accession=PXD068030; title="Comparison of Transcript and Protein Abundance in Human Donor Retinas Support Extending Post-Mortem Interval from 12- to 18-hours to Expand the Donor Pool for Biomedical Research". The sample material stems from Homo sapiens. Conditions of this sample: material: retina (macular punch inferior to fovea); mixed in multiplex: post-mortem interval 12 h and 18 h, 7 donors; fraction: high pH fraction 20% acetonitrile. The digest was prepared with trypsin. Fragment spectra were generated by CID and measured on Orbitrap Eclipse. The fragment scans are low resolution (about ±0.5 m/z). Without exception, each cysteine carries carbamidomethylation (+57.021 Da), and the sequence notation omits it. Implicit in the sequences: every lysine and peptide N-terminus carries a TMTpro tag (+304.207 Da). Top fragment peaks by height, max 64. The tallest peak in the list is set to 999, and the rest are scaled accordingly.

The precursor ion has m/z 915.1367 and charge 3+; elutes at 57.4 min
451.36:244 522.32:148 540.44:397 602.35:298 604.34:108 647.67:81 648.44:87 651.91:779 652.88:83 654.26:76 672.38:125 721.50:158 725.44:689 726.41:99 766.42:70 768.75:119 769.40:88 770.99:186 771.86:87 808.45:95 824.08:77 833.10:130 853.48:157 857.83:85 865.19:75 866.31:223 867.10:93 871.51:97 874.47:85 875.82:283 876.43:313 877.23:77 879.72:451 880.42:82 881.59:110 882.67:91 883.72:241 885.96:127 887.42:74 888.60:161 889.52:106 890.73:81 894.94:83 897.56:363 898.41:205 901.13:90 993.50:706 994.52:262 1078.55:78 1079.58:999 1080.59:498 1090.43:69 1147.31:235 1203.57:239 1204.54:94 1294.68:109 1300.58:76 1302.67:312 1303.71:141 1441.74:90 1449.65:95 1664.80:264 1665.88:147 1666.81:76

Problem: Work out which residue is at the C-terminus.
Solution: K, that is, lysine.

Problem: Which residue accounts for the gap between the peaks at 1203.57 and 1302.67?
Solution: They sit 99.10 apart, and that matches valine (V) (residue mass 99.07).

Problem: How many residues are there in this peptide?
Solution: It contains 20 residues.

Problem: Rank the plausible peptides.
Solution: EASDTGQPIVFSQPESDEAK, probability 99%

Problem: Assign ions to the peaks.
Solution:
- y1, 451.36
- y2, 522.32
- y4, 766.42
- y5, 853.48
- y7, 1079.58
- y7²⁺, 540.44
- y8²⁺, 604.34
- y9, 1294.68
- y10, 1441.74
- y10²⁺, 721.50
- y11²⁺, 770.99
- y13²⁺, 876.43
- b5, 808.45
- b7, 993.50
- b8, 1090.43
- b9, 1203.57
- b9²⁺, 602.35
- b10, 1302.67
- b10²⁺, 651.91
- b11, 1449.65
- b11²⁺, 725.44
- b12²⁺, 768.75
- b13, 1664.80
- b13²⁺, 833.10
- b14²⁺, 881.59
- b13-H2O²⁺, 824.08
- b19²⁺ or y19-NH3²⁺, 1147.31
- b7 isotope, 994.52
- y7 isotope, 1080.59
- b9 isotope, 1204.54
- b10 isotope, 1303.71
- b13 isotope, 1665.88

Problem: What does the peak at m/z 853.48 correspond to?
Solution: m/z: 853.48 | Ion: y5 | Description: the last 5 residues (SDEAK), charge 1+

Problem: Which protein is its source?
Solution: Iron-sulfur cluster transfer protein NUBPL (NUBPL, Q8TB37), residues 282 to 301.

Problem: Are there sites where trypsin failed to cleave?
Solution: There are none.

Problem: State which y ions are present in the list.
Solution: y1, y2, y4, y5, y7, y8, y9, y10, y11 and y13.